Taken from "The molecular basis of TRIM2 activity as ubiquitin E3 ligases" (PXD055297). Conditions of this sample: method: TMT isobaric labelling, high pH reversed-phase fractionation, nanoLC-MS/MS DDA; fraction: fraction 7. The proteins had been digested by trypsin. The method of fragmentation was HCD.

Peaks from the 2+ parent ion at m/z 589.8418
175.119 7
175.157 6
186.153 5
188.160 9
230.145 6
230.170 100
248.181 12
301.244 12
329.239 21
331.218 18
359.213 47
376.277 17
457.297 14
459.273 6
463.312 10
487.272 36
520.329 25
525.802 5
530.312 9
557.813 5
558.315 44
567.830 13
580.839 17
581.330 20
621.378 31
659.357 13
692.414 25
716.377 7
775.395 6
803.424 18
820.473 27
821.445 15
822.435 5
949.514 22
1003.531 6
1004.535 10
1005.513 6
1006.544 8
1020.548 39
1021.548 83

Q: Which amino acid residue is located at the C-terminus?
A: The residue is lysine (K).

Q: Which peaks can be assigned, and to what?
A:
  376.277 y1 +K(tmt)
  463.312 y2 +S
  520.329 y3 +G
  621.378 y4 +T
  692.414 y5 +A
  820.473 y6 +Q
  359.213 b1 +(tmt)-E
  487.272 b2 +Q
  558.315 b3 +A
  659.357 b4 +T
  716.377 b5 +G
  331.218 a1
  459.273 a2
  530.312 a3
  580.839 p-H2O^2+
  581.330 p-NH3^2+
  230.170 tag ion

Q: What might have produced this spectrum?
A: (tmt)-EQATGSK(tmt), 0.99